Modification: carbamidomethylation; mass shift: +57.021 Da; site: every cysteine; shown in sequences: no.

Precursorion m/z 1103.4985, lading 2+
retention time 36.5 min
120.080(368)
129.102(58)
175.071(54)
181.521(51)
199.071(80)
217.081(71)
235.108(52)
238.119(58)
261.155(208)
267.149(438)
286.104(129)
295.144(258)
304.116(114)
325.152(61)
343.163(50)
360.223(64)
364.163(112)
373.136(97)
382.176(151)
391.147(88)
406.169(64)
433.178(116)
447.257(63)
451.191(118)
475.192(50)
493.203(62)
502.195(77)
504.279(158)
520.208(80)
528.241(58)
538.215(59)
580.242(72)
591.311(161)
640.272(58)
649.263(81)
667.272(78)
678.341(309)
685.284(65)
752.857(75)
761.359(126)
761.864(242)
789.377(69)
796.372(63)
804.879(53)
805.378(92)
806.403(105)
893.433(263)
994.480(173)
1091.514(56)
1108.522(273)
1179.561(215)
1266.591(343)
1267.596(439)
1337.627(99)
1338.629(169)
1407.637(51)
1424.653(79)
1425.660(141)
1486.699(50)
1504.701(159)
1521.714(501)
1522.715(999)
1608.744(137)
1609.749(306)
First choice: FFSSESPSASANTSQSSGSVNK
Estimated confidence: 99%
Elemental formula: C91H140N26O38
Error: +0.1 ppm
Matched intensity: 66%
Bond coverage: 18 of 21
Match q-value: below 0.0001
Stretches of unproven order: S4-E5, N21-K22
Peak assignments:
m/z 120.080: immonium F
m/z 129.102: y1-H2O
m/z 175.071: int(SS)
m/z 199.071: int(SE-H2O)
m/z 217.081: int(SE)
m/z 235.108: int(FS)
m/z 261.155: y2
m/z 267.149: a2
m/z 286.104: int(SSE-H2O)
m/z 295.144: b2
m/z 304.116: int(SSE)
m/z 343.163: int(SPSA)
m/z 360.223: y3
m/z 364.163: b3-H2O
m/z 382.176: b3
m/z 391.147: int(SSES)
m/z 447.257: y4
m/z 504.279: y5
m/z 528.241: int(PSASAN)
m/z 580.242: b5-H2O
m/z 591.311: y6
m/z 667.272: b6-H2O
m/z 678.341: y7
m/z 685.284: b6
m/z 761.359: y16++
m/z 789.377: y8-NH3
m/z 804.879: y17++
m/z 805.378: y17++ iso1
m/z 806.403: y8
m/z 893.433: y9
m/z 994.480: y10
m/z 1108.522: y11
m/z 1179.561: y12
m/z 1266.591: y13
m/z 1267.596: y13 iso1
m/z 1337.627: y14
m/z 1407.637: y15-NH3
m/z 1424.653: y15
m/z 1521.714: y16
m/z 1608.744: y17

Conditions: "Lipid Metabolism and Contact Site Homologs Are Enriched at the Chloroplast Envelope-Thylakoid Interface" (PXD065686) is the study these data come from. Source species: Lathyrus oleraceus. Recorded for this sample: material: chloroplast membrane fraction; extract: sucrose gradient membrane fraction, in-gel tryptic digest. The digestion used trypsin. The peptides were measured on Orbitrap Eclipse.